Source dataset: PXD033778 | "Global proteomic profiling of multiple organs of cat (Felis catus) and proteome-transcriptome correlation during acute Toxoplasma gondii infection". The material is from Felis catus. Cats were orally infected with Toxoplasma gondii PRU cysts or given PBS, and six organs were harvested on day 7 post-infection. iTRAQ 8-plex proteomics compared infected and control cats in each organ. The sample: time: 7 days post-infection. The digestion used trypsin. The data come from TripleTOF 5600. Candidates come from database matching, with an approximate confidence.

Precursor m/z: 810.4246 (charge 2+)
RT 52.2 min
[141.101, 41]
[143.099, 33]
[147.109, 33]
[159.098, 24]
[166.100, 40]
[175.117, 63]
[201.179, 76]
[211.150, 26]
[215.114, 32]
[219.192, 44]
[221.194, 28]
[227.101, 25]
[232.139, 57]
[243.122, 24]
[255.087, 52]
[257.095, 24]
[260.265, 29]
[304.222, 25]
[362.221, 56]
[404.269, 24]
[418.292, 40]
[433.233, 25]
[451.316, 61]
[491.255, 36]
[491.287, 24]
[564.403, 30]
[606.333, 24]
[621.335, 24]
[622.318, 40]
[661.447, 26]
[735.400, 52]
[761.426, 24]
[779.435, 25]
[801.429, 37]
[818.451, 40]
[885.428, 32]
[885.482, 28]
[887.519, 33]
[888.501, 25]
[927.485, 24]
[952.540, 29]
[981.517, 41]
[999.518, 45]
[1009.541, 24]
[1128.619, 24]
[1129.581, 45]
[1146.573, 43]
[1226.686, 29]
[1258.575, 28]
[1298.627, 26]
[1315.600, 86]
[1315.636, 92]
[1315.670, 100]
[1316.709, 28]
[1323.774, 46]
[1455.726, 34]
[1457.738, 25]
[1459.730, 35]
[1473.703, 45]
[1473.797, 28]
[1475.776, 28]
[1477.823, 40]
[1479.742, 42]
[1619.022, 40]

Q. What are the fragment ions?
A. 175.117 = y1 +R, 232.139 = y2 +G, 621.335 = y5 +FLE, 1129.581 = y9, 622.318 = b3 +[iTRAQ8plex]-GEM, 735.400 = b4 +L, 999.518 = b6 +TY, 1146.573 = b7 +F, 215.114 = y2-NH3, 491.255 = y8-NH3++, 818.451 = b5-H2O, 981.517 = b6-H2O, 801.429 = parent-H2O++

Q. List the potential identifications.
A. [iTRAQ8plex]-GEMLTYFLEGR
Estimated confidence: 99%
Runners-up: none

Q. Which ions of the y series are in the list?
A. y1, y2, y5 and y9.

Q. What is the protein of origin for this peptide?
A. Adenylate cyclase type 1 (ADCY1, A0ABI7X286), residues 1064 to 1074.